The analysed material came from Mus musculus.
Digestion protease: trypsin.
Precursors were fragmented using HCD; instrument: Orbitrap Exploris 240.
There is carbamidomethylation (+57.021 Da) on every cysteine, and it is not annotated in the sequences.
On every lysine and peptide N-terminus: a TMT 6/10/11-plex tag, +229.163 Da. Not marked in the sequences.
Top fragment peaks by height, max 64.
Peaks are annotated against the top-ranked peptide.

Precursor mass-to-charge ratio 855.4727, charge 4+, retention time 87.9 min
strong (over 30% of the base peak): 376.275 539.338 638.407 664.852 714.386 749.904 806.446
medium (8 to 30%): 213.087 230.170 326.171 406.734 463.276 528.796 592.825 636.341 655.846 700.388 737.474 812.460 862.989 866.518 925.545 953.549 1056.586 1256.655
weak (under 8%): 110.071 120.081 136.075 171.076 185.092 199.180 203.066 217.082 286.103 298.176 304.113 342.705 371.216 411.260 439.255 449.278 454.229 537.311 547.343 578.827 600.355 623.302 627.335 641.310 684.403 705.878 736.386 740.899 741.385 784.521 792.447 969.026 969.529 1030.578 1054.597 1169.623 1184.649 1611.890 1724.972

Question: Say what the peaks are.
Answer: b13++ (749.904) | y2 (539.338) | y3 (638.407) | b12++ (714.386) | b11++ (664.852) | b14++ (806.446) | y1 (376.275) | internal LPD (326.171) | internal PD (213.087) | y4 (737.474) | b11-H2O++ (655.846) | b6++ (406.734) | b9++ (592.825) | b7++ (463.276) | b15++ (862.989) | b7 (925.545) | y5 (866.518) | y6 (953.549) | tag ion (230.170) | b8++ (528.796) | b10++ (636.341) | y9 (1256.655) | b6 (812.460) | b8 (1056.586) | b10-H2O++ (627.335) | internal LLPD (439.255) | b4 (684.403) | b3 (547.343) | b5++ (371.216) | y7 (1054.597) | b17++ M+1 (969.529) | imm F (120.081) | internal DT (217.082) | y8 (1169.623) | b14 (1611.890) | internal PDLISD (641.310) | b9 (1184.649) | internal PD-CO (185.092) | b13-NH3++ (741.385) | imm Y (136.075) | imm H (110.071) | b12-NH3++ (705.878) | b17++ (969.026) | b4++ (342.705) | b15 (1724.972) | internal SDT (304.113) | internal SD (203.066) | internal SDT-H2O (286.103) | b13-H2O++ (740.899)

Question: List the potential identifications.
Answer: GLFHGAIMQSGVALLPDLISDTSEVVYK (confidence 0.99)

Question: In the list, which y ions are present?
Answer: y1, y2, y3, y4, y5, y6, y7, y8 and y9.